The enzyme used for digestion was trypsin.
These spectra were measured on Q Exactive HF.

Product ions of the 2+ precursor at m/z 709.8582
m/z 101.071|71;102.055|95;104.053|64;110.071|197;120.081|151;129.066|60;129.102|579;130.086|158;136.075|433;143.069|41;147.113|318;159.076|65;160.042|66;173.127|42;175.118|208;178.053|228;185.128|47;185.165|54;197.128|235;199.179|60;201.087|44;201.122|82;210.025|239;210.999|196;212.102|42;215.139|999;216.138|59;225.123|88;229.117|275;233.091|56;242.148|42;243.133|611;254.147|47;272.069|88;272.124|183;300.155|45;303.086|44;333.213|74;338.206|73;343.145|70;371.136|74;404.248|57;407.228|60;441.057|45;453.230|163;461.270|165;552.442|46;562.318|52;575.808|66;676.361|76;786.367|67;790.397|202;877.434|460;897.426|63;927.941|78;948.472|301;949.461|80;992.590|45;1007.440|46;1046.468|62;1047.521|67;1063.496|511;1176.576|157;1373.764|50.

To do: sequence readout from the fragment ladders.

The uncharged mass of the precursor at m/z 709.8582 (2+) is 1417.702 Da.

Reading the y ions from the C-terminus, with water plus a proton (19.018) as the start:
y1 147.113: +128.095 = K
y3 333.213: +186.100 = possibly S + V
y4 404.248: +71.035 = A
y5 461.270: +57.022 = G
y6 562.318: +101.048 = T
y7 676.361: +114.043 = N
y8 790.397: +114.036 = N
y9 877.434: +87.037 = S
y10 948.472: +71.038 = A
y11 1063.496: +115.024 = D
y12 1176.576: +113.080 = L/I
Remainder from the last y ion to MH+: 242.13 = possibly E + L/I, or K + N

So far the sequence reads (242.13 Da)LDASNNTGA(186.100 Da)K, with masses in place of the unread parts. Any L could be I.

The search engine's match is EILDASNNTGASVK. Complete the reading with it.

Gap 242.13 -> EI (242.127)
Gap 186.100 -> SV (186.100)
Peptide mass: 1417.705 Da (calculated).

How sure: 0.99
Fragment annotation:
a2	215.139
b2	243.133
y1-H2O	129.102
y11	1063.496
y9	877.434
y1	147.113
y10	948.472
int. LD	229.117
y8	790.397
y5	461.270
b4-H2O	453.230
y1-NH3	130.086
y12	1176.576
a1	102.055
b2-H2O	225.123
int. LD-CO	201.122
y7	676.361
y3	333.213
b3-H2O	338.206
int. GA-CO	101.071
int. AS	159.076
y11-NH3	1046.468
int. GA	129.066
y4	404.248
y6	562.318
int. LDA	300.155